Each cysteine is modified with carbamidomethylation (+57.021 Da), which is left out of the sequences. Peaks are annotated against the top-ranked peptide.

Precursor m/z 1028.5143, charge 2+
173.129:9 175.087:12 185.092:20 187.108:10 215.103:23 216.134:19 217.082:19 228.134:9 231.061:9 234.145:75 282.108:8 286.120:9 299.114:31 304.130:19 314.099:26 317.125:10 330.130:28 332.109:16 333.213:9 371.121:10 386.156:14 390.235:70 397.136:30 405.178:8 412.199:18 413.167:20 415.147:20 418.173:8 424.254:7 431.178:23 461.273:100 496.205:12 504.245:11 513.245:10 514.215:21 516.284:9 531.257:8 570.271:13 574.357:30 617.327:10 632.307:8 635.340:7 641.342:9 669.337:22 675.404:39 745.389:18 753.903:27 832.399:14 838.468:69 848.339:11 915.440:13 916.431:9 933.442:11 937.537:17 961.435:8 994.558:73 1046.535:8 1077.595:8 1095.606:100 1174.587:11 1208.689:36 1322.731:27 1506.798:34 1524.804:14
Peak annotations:
234.15	y2+
333.21	y3+
390.24	y4+
461.27	y5+
574.36	y6+
675.40	y7+
838.47	y8+
937.54	y9+
994.56	y10+
1095.61	y11+
1208.69	y12+
1322.73	y13+
1524.80	y14+
215.10	b2+
330.13	b3+
431.18	b4+
848.34	b7+
961.44	b8+
216.13	y2-H2O+
1077.60	y11-H2O+
1506.80	y14-H2O+
753.90	y14-H2O++
413.17	b4-H2O+
514.22	b5-H2O+
187.11	a2+
217.08	int(DT)
228.13	int(NL)
231.06	int(DD)
286.12	int(TW(+15.99)-H2O)
304.13	int(TW(+15.99))
314.10	int(DDT-H2O)
317.13	int(W(+15.99)N)
332.11	int(DDT)
405.18	int(TTW(+15.99))
418.17	int(TW(+15.99)N)
531.26	int(TW(+15.99)NL)
Best match: VDDTTW(+15.99)NLTGVYTIAGVSK (very likely, 90%)
Modifications: oxidation on W6
Chemical formula: C91H142N22O32
Precursor error: -1.0 ppm
Matched intensity: 73%
Bonds covered: 16 of 18
Protein: Lipid/polyisoprenoid-binding YceI-like domain-containing protein (Fjoh_1781, A5FJ05)
Species: Flavobacterium johnsoniae
Measured neutral mass: 2055.014 Da
Stretches of unproven order: V1-D2, S18-K19

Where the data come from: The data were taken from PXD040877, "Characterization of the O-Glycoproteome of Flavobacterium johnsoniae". The biological source of the sample is Flavobacterium johnsoniae UW101. Protein cleavage by trypsin. Acquisition instrument: Orbitrap Fusion Lumos.